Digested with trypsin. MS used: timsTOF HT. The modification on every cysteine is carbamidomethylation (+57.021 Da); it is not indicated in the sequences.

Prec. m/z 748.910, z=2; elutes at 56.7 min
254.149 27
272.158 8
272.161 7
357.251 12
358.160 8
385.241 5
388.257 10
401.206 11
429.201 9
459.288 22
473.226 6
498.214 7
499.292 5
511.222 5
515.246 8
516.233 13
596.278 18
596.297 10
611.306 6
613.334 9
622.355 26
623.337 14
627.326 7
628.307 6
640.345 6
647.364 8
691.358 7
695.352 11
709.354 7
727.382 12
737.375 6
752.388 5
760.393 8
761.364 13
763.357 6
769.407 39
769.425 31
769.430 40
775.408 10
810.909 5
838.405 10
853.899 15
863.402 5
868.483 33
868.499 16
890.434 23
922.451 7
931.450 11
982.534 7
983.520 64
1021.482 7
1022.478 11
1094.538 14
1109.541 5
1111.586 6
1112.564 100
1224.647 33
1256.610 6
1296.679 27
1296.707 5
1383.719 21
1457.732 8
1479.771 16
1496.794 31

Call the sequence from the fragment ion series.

Precursor m/z 748.910 at 2+ works out to 1495.805 Da neutral mass.

y ladder, starting at 19.018 for water plus a proton, read from the C-terminus:
y 388.257: +369.239 = an open gap
y 459.288: +71.031 = A
y 622.355: +163.067 = Y
y 769.425: +147.070 = F
y 868.499: +99.074 = V
y 983.520: +115.021 = maybe D
y 1112.564: +129.044 = E
y 1296.679: +184.115 = a gap that could be A + L/I
y 1383.719: +87.040 = S
Interval from the last y ion to the full peptide (MH+): 113.09 = L/I

The b-ion series, read from the N-terminus, with a start of 1.007 (one proton):
b 272.161: +271.154 = an open gap
b 385.241: +113.080 = L/I
b 1109.541: +724.300 = an open gap
Last b ion to MH+ minus water: 369.26 = an open gap

Joining the ladders at b 272.161 and y 1296.679: 71.02 = A

Partial sequence: LSALE<gap 115.021>VFYA<gap 369.239>. Mass does not tell L from I, so L stands for either.

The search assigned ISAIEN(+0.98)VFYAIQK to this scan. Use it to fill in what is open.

The gap of 115.021 is N(+0.98), calculated 115.027.
The gap of 369.239 is IQK, calculated 369.238.
Peptide mass: 1495.792 Da (calculated).

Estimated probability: 99%
What each peak is:
m/z 388.257: y3
m/z 459.288: y4
m/z 622.355: y5
m/z 769.425: y6
m/z 868.499: y7
m/z 983.520: y8
m/z 1112.564: y9
m/z 613.334: y10^2
m/z 1296.679: y11
m/z 1383.719: y12
m/z 272.161: b3
m/z 385.241: b4
m/z 1109.541: b10
m/z 752.388: y6-NH3
m/z 1094.538: y9-H2O
m/z 254.149: b3-H2O
m/z 611.306: b6-H2O
m/z 1021.482: b9-NH3
m/z 357.251: a4
m/z 1496.794: precursor
m/z 358.160: int IEN(+0.98)
m/z 401.206: int SAIE
m/z 429.201: int AIEN(+0.98)